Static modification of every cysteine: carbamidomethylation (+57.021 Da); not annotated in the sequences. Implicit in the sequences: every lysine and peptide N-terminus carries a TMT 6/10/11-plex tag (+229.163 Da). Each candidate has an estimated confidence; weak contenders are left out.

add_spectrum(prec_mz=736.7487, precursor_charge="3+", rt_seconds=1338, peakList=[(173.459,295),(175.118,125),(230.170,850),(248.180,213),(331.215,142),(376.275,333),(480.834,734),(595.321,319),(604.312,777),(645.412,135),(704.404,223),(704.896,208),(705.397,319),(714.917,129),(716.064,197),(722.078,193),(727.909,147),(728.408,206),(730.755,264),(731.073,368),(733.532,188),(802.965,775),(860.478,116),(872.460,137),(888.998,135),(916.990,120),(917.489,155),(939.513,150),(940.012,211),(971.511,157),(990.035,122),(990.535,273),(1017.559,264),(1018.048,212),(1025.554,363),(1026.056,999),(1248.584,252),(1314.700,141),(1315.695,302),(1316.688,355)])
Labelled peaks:
tag ion	230.170
b1	331.215
y1	376.275
y4++	480.834
b4	604.312
y7++	645.412
precursor-NH3+++	731.073
y2	733.532
y10++	802.965
y11++	860.478
b13++	916.990
b13++ M+1	917.489
y13++	939.513
y13++ M+1	940.012
b10	1248.584
Likeliest peptide: TTGN[+0.9840]GEETLDNLKK
Reliability: 0.99
Monoisotopic mass: 2207.2254 Da | Mass error: -0.5 ppm | Explained intensity: 46% | Cleavages seen: 7 of 13 | Measured neutral mass: 2207.224 Da | Order taken from the database: T2-G3, G5-E7, T8-D10, N11-L12

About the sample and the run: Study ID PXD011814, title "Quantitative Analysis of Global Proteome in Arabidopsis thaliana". The material is from Arabidopsis thaliana. Sample details: material: seedling. Peptides were generated by digestion with trypsin. Mass spectrometer: Q Exactive. Fragmentation method: HCD.